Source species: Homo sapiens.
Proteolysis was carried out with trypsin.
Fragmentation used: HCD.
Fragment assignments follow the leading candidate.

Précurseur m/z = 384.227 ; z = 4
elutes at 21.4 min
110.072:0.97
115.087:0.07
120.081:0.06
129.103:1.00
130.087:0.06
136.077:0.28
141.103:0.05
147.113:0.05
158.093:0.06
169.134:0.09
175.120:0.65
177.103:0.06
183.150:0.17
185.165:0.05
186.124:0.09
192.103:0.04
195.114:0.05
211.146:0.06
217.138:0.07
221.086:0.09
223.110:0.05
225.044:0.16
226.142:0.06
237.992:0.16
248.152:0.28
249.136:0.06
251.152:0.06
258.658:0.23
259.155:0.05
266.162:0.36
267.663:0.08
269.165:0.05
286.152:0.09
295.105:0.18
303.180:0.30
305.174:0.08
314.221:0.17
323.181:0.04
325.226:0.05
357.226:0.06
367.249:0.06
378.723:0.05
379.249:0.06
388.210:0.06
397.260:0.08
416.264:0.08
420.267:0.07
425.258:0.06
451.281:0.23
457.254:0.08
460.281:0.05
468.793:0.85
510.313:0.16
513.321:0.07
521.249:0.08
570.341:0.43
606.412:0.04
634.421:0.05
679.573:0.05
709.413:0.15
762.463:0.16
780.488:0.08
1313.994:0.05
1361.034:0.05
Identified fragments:
175.120	y1 +R
303.180	y2 +Q
416.264	y3 +L
513.321	y4 +P
570.341	y5 +G
420.267	y7 2+ +LR
468.793	y8 2+ +P
266.162	b2 +HK
323.181	b3 +G
451.281	b4 +K
226.142	b4 2+
158.093	y1-NH3
286.152	y2-NH3
709.413	y6-NH3
460.281	y8-NH3 2+
248.152	b2-H2O
249.136	b2-NH3
305.174	b3-H2O
217.138	b4-H2O 2+
183.150	internal-PL-CO
186.124	internal-KG
211.146	internal-PL
314.221	internal-KGK
367.249	internal-PLR
110.072	imm. H
Best hit: HKGKM(+15.99)PLRGPLQR
Conf.: 98%
Other candidates: none close
Mods: oxidation on M5 | Calculated mass: 1532.8722 Da | Taxon: Homo sapiens | Precursor neutral mass: 1532.879 Da | Order not shown by the fragments: H1-K2, L7-R8